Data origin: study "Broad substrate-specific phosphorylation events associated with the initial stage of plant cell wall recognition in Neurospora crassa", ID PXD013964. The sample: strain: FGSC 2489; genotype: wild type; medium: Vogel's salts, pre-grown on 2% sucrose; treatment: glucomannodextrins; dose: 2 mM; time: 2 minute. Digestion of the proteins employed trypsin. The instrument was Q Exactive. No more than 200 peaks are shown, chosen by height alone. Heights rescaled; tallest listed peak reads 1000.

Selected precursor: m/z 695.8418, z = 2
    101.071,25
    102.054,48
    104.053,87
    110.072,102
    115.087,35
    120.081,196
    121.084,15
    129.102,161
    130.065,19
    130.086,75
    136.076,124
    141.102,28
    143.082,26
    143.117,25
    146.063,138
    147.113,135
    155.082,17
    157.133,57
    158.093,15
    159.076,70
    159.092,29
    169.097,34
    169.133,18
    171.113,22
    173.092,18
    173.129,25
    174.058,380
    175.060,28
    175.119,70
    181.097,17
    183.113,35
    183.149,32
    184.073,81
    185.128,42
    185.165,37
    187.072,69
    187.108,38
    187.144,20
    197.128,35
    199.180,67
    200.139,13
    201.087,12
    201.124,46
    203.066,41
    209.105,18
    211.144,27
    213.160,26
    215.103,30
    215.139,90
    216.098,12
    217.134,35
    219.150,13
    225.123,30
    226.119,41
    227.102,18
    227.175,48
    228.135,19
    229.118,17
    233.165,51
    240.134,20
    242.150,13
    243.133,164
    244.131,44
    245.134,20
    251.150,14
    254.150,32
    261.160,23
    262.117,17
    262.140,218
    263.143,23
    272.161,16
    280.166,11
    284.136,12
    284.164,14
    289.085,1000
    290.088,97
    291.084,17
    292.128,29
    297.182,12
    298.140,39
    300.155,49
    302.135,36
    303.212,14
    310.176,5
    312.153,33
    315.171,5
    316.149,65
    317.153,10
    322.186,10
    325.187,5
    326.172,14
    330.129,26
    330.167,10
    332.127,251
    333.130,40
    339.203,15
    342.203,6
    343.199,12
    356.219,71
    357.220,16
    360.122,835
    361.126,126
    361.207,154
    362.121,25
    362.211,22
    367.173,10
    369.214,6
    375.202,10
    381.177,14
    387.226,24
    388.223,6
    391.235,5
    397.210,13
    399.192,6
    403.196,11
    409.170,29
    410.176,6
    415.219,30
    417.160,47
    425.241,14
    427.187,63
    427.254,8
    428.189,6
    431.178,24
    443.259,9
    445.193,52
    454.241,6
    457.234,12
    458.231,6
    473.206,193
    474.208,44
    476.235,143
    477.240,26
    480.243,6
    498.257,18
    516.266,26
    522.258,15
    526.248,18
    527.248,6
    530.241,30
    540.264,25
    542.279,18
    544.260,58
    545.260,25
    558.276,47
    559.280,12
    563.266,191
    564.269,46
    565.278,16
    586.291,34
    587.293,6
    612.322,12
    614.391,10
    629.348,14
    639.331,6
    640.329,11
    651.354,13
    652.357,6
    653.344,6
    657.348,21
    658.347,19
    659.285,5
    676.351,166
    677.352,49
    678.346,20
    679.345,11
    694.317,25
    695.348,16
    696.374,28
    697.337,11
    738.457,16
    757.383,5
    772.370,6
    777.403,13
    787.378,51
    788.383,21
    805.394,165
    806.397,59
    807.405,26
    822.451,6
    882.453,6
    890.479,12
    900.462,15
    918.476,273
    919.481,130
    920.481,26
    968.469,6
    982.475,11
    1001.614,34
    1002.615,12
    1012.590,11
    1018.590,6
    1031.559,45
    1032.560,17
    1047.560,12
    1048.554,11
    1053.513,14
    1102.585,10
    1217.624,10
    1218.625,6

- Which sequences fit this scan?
  [+42.0106]-MDAIIELSDVDK
Confidence: very high

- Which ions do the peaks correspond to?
  147.113 y1 | 262.140 y2 | 361.207 y3 | 476.235 y4 | 563.266 y5 | 676.351 y6 | 805.394 y7 | 403.196 y7 2+ | 918.476 y8 | 1031.559 y9 | 1217.624 y11 | 174.058 b1 | 289.085 b2 | 360.122 b3 | 473.206 b4 | 586.291 b5 | 129.102 y1-H2O | 130.086 y1-NH3 | 244.131 y2-H2O | 343.199 y3-H2O | 330.167 y6-NH3 2+ | 787.378 y7-H2O | 900.462 y8-H2O | 146.063 a1 | 332.127 a3 | 157.133 int(AI-CO) | 159.076 int(DA-CO) | 173.129 int(LS-CO) | 183.113 int(LS-H2O) | 185.128 int(AI) | 187.072 int(DA) | 187.108 int(DV-CO) | 199.180 int(II-CO) | 201.124 int(LS) | 203.066 int(SD) | 215.103 int(DV) | 215.139 int(IE-CO) | 225.123 int(IE-H2O) | 227.175 int(II) | 243.133 int(IE) | 298.140 int(LSD-H2O) | 300.155 int(DAI) | 302.135 int(SDV) | 316.149 int(LSD) | 330.129 int(DVD) | 356.219 int(IIE) | 415.219 int(LSDV) | 417.160 int(SDVD) | 427.254 int(AIIE) | 445.193 int(ELSD) | 102.054 imm E | 104.053 imm M | 175.060 b1 13C | 263.143 y2 13C | 290.088 b2 13C | 317.153 int(LSD) 13C | 333.130 a3 13C | 357.220 int(IIE) 13C | 361.126 b3 13C | 362.211 y3 13C | 474.208 b4 13C | 477.240 y4 13C | 564.269 y5 13C | 587.293 b5 13C | 677.352 y6 13C | 788.383 y7-H2O 13C | 806.397 y7 13C | 807.405 y7 13C2 | 919.481 y8 13C | 920.481 y8 13C2 | 1032.560 y9 13C | 1218.625 y11 13C